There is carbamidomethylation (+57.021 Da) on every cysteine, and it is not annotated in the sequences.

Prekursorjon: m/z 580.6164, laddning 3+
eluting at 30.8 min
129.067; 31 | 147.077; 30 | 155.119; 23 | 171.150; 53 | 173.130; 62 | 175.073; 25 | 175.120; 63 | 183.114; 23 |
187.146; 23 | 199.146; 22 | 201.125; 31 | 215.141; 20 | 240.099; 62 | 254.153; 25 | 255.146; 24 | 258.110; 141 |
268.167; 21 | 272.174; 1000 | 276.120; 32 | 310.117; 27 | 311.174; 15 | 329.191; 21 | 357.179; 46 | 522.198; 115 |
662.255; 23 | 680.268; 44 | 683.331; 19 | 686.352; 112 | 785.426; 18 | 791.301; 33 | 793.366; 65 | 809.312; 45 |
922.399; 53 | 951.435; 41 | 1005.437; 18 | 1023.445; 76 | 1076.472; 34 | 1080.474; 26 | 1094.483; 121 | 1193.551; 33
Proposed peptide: SSTVATLQ(deam)GTPDHGDPR, probability 0.99
Modified residues: deamidation on Q8
Molecular formula: C71H114N22O29
Mass error: +8.7 ppm
Bonds covered: 9 of 16
Neutral mass: 1738.827 Da
Order not shown by the fragments: A5-T6, G9-T10, P11-D15
Fragment assignments:
129.067; 31 (n/a) | 147.077; 30 (a2) | 155.119; 23 (n/a) | 171.150; 53 (n/a) | 173.130; 62 (internal TV-CO) | 175.073; 25 (b2) | 175.120; 63 (y1) | 183.114; 23 (internal TV-H2O) |
187.146; 23 (internal TL-CO) | 199.146; 22 (n/a) | 201.125; 31 (internal TV) | 215.141; 20 (internal TL) | 240.099; 62 (n/a) | 254.153; 25 (n/a) | 255.146; 24 (y2-NH3) | 258.110; 141 (b3-H2O) |
268.167; 21 (n/a) | 272.174; 1000 (y2) | 276.120; 32 (b3) | 310.117; 27 (internal DHG) | 311.174; 15 (n/a) | 329.191; 21 (n/a) | 357.179; 46 (b4-H2O) | 522.198; 115 (internal PDHGD) |
662.255; 23 (n/a) | 680.268; 44 (n/a) | 683.331; 19 (y13(2+)) | 686.352; 112 (n/a) | 785.426; 18 (n/a) | 791.301; 33 (n/a) | 793.366; 65 (y7) | 809.312; 45 (n/a) |
922.399; 53 (n/a) | 951.435; 41 (y9) | 1005.437; 18 (n/a) | 1023.445; 76 (n/a) | 1076.472; 34 (n/a) | 1080.474; 26 (y10) | 1094.483; 121 (n/a) | 1193.551; 33 (y11)

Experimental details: Taxon: Homo sapiens. Peptides were generated by digestion with trypsin. MS/MS fragmentation: HCD.